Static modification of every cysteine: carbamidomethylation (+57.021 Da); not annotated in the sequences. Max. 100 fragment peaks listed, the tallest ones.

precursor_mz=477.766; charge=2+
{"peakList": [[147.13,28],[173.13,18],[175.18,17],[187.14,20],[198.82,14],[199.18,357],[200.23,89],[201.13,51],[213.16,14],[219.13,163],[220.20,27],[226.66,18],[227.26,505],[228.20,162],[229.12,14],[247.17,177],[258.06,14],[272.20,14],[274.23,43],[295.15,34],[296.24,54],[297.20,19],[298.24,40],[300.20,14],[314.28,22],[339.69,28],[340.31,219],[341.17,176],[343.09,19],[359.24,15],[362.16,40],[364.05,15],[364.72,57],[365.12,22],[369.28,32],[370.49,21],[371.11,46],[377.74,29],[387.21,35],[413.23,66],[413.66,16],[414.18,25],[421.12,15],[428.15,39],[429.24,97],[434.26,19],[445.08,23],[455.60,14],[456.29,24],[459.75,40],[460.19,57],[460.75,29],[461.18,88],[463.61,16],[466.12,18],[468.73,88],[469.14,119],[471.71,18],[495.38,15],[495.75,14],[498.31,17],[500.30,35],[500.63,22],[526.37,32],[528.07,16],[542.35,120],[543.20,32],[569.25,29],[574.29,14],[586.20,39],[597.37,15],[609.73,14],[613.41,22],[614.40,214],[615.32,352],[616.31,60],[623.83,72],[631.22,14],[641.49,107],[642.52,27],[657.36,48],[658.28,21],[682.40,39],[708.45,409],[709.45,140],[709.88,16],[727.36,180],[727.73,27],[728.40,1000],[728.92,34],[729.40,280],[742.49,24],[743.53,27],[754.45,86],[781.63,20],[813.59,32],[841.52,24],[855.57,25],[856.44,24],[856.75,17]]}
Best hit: LLAAYFEK
Estimated probability: 65%
Next best: VFDVYLAK (confidence 5%)
Peak assignments, assuming the first:
| m/z | ion |
|---|---|
| 147.13 | y1 +K |
| 586.20 | y4 +YFE |
| 657.36 | y5 +A |
| 728.40 | y6 +A |
| 841.52 | y7 +L |
| 227.26 | b2 +LL |
| 298.24 | b3 +A |
| 369.28 | b4 +A |
| 569.25 | y4-17 |
| 199.18 | a2 |
| 468.73 | prec-18^2 |
| 658.28 | y5 isotope |

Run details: Sample organism: Prymnesium parvum. Sample conditions: strain: 12B1; material: lyophilized cell pellet; extract: tryptic peptides (urea/SDS lysate). enzyme=trypsin. For these measurements the instrument was Orbitrap Fusion and fragmentation was done by CID. Low-resolution MS/MS; allow 0.5 m/z on fragment masses.